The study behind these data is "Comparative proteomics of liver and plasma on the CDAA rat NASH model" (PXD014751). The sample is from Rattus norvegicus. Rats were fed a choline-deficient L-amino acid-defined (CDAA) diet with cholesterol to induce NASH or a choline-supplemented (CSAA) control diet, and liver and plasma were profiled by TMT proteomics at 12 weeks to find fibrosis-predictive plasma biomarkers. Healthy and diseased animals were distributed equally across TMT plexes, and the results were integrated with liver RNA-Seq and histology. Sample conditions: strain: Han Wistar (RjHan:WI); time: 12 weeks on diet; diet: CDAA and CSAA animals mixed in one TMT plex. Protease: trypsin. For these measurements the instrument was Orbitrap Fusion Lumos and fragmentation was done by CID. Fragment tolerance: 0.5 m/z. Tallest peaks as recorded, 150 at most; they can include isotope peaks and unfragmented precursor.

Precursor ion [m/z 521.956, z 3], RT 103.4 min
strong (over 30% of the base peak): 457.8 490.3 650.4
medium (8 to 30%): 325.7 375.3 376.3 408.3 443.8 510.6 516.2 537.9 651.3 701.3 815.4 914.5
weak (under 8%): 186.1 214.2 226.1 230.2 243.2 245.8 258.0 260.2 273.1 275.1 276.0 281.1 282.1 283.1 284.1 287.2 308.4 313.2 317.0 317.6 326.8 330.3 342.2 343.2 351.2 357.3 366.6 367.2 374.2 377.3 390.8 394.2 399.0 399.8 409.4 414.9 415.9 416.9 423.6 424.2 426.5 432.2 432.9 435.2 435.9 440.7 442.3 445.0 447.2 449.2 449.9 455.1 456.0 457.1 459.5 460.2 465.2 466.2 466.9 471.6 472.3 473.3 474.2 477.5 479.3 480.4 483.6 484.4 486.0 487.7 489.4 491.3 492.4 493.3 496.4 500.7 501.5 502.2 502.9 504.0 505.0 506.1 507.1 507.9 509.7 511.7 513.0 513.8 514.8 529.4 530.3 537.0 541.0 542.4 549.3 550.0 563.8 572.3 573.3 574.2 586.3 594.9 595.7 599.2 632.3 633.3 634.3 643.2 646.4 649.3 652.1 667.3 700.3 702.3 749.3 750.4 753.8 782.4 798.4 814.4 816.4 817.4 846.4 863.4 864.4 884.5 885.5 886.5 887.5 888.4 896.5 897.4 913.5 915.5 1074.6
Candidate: [+229.1629]-ETLQNVC[+57.0215]NK[+229.1629]
Conf.: 99%
Formula: C60[13C]8H116N16[15N]2O21S | Calculated monoisotopic mass: 1562.8492 Da | Backbone bonds with an ion: 6 of 8 | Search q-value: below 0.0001 | Observed mass: 1562.846 Da
Explained peaks:
325.7  y3++
351.2  b4++
375.3  y4++
376.3  y1
377.3  y1 M+1
408.3  b5++
457.8  b6++
472.3  y2-H2O
490.3  y2
491.3  y2 M+1
496.4  y6++
516.2  precursor-H2O+++
537.9  b7++
573.3  b3
574.2  b3 M+1
632.3  y3-H2O
633.3  y3-NH3
634.3  y3-NH3 M+1
650.4  y3
651.3  y3 M+1
701.3  b4
702.3  b4 M+1
815.4  b5
816.4  b5 M+1
914.5  b6
915.5  b6 M+1